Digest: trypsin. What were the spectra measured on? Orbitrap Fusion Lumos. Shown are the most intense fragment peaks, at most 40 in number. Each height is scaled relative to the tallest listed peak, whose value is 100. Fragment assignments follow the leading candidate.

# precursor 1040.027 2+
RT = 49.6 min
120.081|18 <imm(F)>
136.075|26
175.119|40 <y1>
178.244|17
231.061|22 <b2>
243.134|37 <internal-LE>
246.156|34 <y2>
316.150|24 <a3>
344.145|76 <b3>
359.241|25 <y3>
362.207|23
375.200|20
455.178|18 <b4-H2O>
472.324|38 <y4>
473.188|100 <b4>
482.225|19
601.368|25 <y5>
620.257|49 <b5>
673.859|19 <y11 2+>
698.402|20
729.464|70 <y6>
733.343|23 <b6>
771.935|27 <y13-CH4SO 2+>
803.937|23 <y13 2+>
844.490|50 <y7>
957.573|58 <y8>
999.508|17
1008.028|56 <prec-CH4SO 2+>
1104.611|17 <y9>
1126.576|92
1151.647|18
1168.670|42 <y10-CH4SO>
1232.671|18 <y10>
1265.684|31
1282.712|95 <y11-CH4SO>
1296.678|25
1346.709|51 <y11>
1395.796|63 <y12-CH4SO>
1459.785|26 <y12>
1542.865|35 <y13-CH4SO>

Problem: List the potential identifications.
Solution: DDLEFLNQM(ox)IDKELIAR (confidence 0.99)

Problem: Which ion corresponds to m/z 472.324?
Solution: The ion y4 gives the peak at m/z 472.324; it corresponds to the last 4 residues (LIAR), charge 1+.

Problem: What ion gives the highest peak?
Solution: The signal at m/z 473.188 is annotated b4: the first 4 residues (DDLE), charge 1+.

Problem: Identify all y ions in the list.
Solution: y1, y2, y3, y4, y5, y6, y7, y8, y9, y10, y11, y12 and y13.

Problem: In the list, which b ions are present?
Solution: b2, b3, b4, b5 and b6.